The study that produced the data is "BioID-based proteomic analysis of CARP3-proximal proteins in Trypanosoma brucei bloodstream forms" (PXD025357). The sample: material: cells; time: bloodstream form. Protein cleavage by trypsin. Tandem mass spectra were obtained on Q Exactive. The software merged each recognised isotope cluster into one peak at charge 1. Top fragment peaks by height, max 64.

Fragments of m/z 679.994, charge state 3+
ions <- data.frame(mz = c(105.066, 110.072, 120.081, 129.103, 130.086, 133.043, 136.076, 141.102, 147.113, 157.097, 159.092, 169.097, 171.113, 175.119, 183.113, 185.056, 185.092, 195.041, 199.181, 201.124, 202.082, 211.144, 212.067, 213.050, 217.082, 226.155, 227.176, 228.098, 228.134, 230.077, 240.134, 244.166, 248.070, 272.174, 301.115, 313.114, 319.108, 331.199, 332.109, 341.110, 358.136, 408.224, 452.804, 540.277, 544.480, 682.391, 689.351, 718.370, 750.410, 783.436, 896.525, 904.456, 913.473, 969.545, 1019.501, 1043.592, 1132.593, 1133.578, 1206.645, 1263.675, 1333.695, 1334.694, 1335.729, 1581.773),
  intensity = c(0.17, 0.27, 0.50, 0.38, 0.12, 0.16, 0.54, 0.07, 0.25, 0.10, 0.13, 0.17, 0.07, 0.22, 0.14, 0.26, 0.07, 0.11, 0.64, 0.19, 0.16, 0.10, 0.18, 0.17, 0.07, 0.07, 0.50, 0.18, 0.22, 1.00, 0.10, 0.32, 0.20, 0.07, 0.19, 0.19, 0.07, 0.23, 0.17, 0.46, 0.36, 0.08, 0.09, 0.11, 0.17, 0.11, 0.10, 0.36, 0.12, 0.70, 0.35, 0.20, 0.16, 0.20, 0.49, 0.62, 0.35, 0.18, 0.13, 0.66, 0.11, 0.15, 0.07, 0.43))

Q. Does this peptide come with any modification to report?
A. Yes: carbamidomethylation on C7.

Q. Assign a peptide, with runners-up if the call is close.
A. DNAGVSC(cam)AGYFITTHLSPK
Assignment confidence: confident

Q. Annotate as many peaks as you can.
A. 147.113 = y1 +K, 244.166 = y2 +P, 331.199 = y3 +S, 682.391 = y6 +THL, 783.436 = y7 +T, 896.525 = y8 +I, 1043.592 = y9 +F, 1206.645 = y10 +Y, 1263.675 = y11 +G, 1581.773 = y14 +SC(cam)A, 230.077 = b2 +DN, 301.115 = b3 +A, 358.136 = b4 +G, 129.103 = y1-H2O, 130.086 = y1-NH3, 226.155 = y2-H2O, 157.097 = y3-H2O 2+, 212.067 = b2-H2O, 213.050 = b2-NH3, 341.110 = b4-NH3, 202.082 = a2, 183.113 = LS-H2O internal, 185.092 = SP internal, 201.124 = LS internal, 228.134 = AGV internal, 248.070 = SC(cam) internal, 319.108 = SC(cam)A internal, 110.072 = imm(H), 120.081 = imm(F), 133.043 = imm(C(cam)), 136.076 = imm(Y)